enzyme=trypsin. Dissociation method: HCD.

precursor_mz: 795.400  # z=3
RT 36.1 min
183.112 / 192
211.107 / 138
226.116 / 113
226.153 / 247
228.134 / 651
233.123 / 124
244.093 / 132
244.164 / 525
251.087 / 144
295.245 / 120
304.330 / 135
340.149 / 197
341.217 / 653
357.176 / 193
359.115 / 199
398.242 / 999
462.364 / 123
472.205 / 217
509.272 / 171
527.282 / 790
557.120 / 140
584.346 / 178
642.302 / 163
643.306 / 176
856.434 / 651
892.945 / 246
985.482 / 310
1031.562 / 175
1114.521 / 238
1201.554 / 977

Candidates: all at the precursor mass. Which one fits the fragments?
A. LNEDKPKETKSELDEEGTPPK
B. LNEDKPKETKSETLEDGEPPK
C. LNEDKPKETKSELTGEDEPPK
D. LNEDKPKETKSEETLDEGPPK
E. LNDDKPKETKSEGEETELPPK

D
Matched ions (b and y): 9 for A, 11 for B, 9 for C, 13 for D and 3 for E.

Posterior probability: 99%
Assigned peaks: 398.24 = y4 | 1201.55 = y11 | 527.28 = y5 | 341.22 = y3 | 228.13 = b2 | 856.43 = y8 | 244.16 = y2 | 985.48 = y9 | 226.15 = y2-H2O | 892.95 = y16++ | 1114.52 = y10 | 472.21 = b4 | 340.15 = b3-NH3 | 357.18 = b3 | 509.27 = y5-H2O | 642.30 = y6 | 211.11 = b2-NH3 | 244.09 = int NE